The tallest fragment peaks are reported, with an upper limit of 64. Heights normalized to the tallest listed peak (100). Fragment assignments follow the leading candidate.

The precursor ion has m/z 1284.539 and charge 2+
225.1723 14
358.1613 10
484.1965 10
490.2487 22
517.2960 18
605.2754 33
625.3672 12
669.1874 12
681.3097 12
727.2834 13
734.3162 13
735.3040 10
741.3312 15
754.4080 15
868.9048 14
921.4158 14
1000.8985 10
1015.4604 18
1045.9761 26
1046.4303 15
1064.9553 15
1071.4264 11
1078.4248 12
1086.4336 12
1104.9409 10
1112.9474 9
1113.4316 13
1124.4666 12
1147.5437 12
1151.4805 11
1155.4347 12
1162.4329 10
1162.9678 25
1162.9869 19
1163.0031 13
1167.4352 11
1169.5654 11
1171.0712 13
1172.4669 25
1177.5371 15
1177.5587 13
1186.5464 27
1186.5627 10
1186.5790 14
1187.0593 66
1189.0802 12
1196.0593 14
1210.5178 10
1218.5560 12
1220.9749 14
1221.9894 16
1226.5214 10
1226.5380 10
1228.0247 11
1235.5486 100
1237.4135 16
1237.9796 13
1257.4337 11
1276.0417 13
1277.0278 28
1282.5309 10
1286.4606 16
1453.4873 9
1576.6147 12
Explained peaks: 358.16 (internal IED), 490.25 (y4), 605.28 (y5), 625.37 (b6), 734.32 (y6), 754.41 (b7), 921.42 (b8), 1112.95 (b20-H3PO4++), 1151.48 (b10), 1235.55 (precursor-H3PO4++)
Plausible peptides: {"KPDGVKES(ph)TESS(ph)NTTIEDEDVK": "very low", "KPDGVKES(ph)TES(ph)SNTTIEDEDVK": "very low", "KPDGVKES(ph)TESSNT(ph)TIEDEDVK": "very low", "KPDGVKESTES(ph)S(ph)NTTIEDEDVK": "very low"}
Positional isomers that this scan does not fully resolve.
Observed mass: 2567.063 Da

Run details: The sample material stems from Homo sapiens. For digestion, trypsin was used. These spectra were measured on autoflex.